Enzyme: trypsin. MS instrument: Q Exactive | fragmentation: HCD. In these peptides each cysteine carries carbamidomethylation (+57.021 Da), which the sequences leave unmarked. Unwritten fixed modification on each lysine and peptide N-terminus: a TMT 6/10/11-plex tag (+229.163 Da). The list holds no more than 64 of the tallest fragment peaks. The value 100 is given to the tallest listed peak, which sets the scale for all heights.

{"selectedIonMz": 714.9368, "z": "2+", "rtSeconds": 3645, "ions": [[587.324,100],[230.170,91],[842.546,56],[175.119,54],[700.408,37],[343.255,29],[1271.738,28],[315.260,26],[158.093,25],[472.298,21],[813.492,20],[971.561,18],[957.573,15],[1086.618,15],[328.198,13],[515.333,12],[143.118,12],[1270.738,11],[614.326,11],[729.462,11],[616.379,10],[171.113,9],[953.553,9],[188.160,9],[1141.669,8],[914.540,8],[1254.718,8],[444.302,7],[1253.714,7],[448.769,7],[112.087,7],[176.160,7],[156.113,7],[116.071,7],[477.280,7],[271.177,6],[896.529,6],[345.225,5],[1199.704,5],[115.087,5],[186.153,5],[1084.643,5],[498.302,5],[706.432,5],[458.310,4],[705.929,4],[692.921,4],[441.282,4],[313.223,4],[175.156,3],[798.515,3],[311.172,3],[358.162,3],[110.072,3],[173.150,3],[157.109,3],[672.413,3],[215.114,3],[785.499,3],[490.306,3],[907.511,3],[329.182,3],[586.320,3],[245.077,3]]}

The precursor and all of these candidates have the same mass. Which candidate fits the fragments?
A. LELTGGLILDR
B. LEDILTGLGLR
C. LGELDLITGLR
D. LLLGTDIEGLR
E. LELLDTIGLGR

B: LEDILTGLGLR.

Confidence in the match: almost certain, 99%
Assignments: 112.09 [immonium R-NH3] | 143.12 [int. GL-CO] | 157.11 [y1-H2O] | 158.09 [y1-NH3] | 171.11 [int. GL] | 175.12 [y1] | 230.17 [intact tag] | 245.08 [int. ED] | 271.18 [y2-NH3] | 315.26 [a1] | 328.20 [y3-NH3] | 329.18 [int. TGLG] | 343.26 [b1] | 345.23 [y3] | 358.16 [int. EDI] | 441.28 [y4-NH3] | 444.30 [a2] | 458.31 [y4] | 472.30 [b2] | 498.30 [y5-NH3] | 515.33 [y5] | 587.32 [b3] | 616.38 [y6] | 672.41 [a4] | 700.41 [b4] | 705.93 [precursor-H2O(2+)] | 706.43 [precursor-H2O(2+) M+1] | 729.46 [y7] | 785.50 [a5] | 813.49 [b5] | 842.55 [y8] | 896.53 [b6-H2O] | 914.54 [b6] | 953.55 [b7-H2O] | 957.57 [y9] | 971.56 [b7] | 1084.64 [b8] | 1086.62 [y10] | 1141.67 [b9]